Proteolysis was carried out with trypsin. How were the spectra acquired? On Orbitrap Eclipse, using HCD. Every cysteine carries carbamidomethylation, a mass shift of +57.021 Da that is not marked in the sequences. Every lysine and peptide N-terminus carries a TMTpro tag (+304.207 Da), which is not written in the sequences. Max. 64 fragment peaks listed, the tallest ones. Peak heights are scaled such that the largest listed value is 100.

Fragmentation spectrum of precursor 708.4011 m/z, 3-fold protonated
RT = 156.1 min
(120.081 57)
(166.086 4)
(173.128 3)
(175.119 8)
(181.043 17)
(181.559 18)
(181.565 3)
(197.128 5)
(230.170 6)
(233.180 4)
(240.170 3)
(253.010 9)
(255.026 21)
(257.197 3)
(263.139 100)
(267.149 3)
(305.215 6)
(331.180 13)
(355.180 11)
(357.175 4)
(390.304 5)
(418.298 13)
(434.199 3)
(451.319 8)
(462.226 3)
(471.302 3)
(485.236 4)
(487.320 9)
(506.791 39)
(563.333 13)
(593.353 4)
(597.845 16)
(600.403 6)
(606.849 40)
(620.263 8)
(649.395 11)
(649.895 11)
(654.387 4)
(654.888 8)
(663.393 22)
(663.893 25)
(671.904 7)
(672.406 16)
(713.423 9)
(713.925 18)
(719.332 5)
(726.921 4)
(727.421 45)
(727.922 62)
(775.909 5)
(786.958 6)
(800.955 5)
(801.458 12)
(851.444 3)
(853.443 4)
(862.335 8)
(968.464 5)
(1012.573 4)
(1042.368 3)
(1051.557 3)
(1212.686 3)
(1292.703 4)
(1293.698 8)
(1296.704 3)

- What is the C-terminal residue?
  Phenylalanine, symbol F.

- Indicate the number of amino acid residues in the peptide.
  Residue count: 12.

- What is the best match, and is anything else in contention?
  KCDISLQFFLPF, confident

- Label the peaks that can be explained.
  166.086: y1 | 263.139: y2 | 1012.573: b3 | 506.791: b3^2 | 563.333: b4^2 | 1212.686: b5 | 606.849: b5^2 | 663.393: b6^2 | 727.421: b7^2 | 800.955: b8^2 | 597.845: b5-18^2 | 654.387: b6-18^2 | 120.081: imm. F | 305.215: whole tag | 663.893: b6^2+i | 727.922: b7^2+i